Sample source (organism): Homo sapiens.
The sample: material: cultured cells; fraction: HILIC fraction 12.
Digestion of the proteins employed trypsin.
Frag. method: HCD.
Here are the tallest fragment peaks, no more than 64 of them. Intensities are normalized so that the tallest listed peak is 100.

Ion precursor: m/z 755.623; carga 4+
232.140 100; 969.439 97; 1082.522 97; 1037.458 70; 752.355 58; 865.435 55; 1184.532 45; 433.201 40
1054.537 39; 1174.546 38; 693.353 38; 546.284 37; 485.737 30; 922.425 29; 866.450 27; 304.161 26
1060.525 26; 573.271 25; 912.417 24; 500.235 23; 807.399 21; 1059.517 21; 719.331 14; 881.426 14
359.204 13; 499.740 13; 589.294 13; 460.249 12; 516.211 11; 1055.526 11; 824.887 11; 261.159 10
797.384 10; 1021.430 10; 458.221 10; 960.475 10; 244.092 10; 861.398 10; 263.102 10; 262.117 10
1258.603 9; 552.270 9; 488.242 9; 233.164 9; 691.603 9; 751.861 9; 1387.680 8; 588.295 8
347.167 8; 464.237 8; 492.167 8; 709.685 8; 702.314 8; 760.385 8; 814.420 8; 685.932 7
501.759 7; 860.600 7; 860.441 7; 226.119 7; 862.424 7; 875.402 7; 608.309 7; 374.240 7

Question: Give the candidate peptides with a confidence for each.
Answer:
  (+43.01)-VDDKVNFHFILFNNVDGHLYELDGR - 99%

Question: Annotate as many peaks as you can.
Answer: {"y2": 232.14, "y3": 347.17, "internal FIL": 374.24, "internal DDKV": 458.22, "y4": 460.25, "b8 2+": 499.74, "y8 2+": 501.76, "b9 2+": 573.27, "y5": 589.29, "y6": 752.36, "y20 3+": 807.40, "y14 2+": 824.89, "b7": 861.40, "y7": 865.44, "y15 2+": 881.43, "y9": 1059.52, "y9 M+1": 1060.53, "y10": 1174.55, "b10": 1258.60, "y12": 1387.68}